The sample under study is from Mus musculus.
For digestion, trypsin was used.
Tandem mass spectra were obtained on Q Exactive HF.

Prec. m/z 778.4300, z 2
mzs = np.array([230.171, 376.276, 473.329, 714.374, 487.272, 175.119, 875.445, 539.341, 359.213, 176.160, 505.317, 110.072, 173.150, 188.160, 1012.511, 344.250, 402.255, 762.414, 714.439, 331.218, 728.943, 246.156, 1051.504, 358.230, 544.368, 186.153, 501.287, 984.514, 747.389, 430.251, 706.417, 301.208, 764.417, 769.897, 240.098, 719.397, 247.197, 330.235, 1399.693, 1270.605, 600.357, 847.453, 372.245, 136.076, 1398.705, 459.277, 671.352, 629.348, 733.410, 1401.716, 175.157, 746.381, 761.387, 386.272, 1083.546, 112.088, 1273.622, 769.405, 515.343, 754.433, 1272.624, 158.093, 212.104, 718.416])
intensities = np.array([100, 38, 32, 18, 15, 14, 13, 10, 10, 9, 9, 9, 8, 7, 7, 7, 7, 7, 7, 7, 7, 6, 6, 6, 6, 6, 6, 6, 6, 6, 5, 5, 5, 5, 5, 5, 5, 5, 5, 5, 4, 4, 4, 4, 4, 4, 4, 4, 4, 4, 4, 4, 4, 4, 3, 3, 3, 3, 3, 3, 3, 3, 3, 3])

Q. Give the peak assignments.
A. 376.276 = y1; 473.329 = y2; 544.368 = y3; 359.213 = b1; 430.251 = b2; 487.272 = b3; 747.389 = b5; 875.445 = b6; 1012.511 = b7; 1083.546 = b8; 331.218 = a1; 402.255 = a2; 459.277 = a3; 719.397 = a5; 847.453 = a6; 984.514 = a7; 110.072 = H immonium; 136.076 = Y immonium; 230.171 = tag ion

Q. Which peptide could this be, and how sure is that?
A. (+229.16)-EAGPYQHAPK(+229.16) - high, 90%

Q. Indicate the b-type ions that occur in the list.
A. b1, b2, b3, b5, b6, b7 and b8.

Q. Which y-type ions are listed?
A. y1, y2 and y3.